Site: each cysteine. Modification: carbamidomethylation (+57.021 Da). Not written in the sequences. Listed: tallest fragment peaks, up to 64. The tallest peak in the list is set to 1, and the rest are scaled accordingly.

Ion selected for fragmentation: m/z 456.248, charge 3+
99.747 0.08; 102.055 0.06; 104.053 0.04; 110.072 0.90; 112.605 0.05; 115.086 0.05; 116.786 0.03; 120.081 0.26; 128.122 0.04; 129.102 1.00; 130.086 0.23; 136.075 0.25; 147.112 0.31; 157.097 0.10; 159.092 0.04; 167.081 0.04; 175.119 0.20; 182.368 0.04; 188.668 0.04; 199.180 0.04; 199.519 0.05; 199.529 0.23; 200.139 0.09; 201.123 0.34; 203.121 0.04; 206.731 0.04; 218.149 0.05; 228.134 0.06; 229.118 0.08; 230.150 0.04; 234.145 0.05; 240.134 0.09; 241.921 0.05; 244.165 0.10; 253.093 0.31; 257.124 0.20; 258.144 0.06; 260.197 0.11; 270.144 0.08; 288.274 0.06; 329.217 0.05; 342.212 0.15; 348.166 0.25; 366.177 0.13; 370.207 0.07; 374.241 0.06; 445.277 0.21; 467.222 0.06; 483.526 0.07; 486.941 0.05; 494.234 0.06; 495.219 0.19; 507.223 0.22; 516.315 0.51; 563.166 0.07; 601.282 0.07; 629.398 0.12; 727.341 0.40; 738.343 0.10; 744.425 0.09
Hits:
#1 HDLEKDIAANIK - 0.99
Modifications: none; Share of listed intensity explained: 56%; Bonds covered: 10 of 11; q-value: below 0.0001; Species: Schistosoma mansoni; Observed mass: 1365.722 Da; Order not fixed by the main ion series: H1-D2
Peak annotations: E immonium (102.055), H immonium (110.072), y1-H2O (129.102), y1-NH3 (130.086), y1 (147.112), b2 (253.093), int(AAN) (257.124), y2 (260.197), b3-H2O (348.166), b3 (366.177), int(IAAN) (370.207), y3 (374.241), y4 (445.277), a4 (467.222), b4 (495.219), y5 (516.315), y6 (629.398), b6 (738.343), y7 (744.425)

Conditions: Sample: Schistosoma mansoni. Sample conditions: material: esophageal fragment of adult worm; time: adult, 45 days after mouse infection. Protease used: trypsin. Tandem mass spectra were obtained on Q Exactive HF.